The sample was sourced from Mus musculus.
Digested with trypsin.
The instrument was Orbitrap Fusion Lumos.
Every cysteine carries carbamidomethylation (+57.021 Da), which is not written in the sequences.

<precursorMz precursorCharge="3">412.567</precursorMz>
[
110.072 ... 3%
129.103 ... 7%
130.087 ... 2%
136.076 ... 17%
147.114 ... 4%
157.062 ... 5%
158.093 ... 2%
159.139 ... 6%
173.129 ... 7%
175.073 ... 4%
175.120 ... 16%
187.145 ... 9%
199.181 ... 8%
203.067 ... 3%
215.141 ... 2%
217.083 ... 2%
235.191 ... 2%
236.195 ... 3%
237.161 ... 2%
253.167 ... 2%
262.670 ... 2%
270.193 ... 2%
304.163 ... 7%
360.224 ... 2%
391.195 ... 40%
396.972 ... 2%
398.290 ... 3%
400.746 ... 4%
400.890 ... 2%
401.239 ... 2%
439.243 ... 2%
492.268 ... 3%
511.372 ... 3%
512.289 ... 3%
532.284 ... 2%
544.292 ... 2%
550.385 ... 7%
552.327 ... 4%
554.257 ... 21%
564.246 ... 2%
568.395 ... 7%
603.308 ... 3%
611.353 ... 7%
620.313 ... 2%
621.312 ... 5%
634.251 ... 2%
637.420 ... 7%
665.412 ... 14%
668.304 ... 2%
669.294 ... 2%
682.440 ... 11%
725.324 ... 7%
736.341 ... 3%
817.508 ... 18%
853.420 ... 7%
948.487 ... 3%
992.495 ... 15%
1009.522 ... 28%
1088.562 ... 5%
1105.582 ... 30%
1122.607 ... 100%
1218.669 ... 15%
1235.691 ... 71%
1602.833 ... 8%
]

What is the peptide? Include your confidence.
LLRKGNYSER (confidence 0.99)

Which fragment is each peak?
y1 at 175.120, y2 at 304.163, y3 at 391.195, y4 at 554.257, y5 at 668.304, y6 at 725.324, y7 at 853.420, y8 at 1009.522, y9 at 1122.607, b4 at 511.372, b5 at 568.395, b6 at 682.440, y1-NH3 at 158.093, y8-NH3 at 992.495, y9-NH3 at 1105.582, b5-H2O at 550.385, b6-NH3 at 665.412, a2 at 199.181, prec at 1235.691, SE internal at 217.083, LR internal at 270.193, LRK internal at 398.290, imm. Y at 136.076

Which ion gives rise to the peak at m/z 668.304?
m/z 668.304 is identified as y5, representing the last 5 residues (NYSER), charge 1+.

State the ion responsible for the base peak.
The signal at m/z 1122.607 corresponds to y9, namely the last 9 residues (LRKGNYSER), charge 1+.